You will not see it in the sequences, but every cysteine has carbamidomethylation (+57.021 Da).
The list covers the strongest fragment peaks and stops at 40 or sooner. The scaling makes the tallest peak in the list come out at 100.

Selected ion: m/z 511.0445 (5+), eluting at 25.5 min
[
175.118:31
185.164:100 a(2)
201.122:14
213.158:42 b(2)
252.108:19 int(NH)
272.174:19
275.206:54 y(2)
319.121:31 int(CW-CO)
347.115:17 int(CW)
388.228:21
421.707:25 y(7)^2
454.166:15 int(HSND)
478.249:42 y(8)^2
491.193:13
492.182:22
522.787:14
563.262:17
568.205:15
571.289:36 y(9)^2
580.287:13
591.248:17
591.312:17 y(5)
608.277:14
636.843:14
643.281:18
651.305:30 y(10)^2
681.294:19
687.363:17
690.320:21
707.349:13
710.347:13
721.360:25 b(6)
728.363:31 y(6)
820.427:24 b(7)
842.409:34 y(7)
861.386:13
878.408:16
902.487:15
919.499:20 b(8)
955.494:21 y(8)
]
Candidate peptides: {"VLQENHVVNGCCWLNHSNDKK": "firm"}
PTMs: only the fixed ones; Explained intensity: 61%; Bonds covered: 11 of 20; Source protein: Calcineurin-like phosphoesterase domain-containing protein (PTTT1_LOCUS41649, A0A8J9SC46); Species: Phaeodactylum tricornutum; Measured neutral mass: 2550.186 Da

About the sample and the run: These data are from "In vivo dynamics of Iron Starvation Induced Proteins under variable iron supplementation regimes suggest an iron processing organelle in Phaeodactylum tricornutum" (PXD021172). Sample: Phaeodactylum tricornutum. Experimental condition: material: cells. The proteins underwent trypsin digestion. Mass spectrometer used: Q Exactive Plus.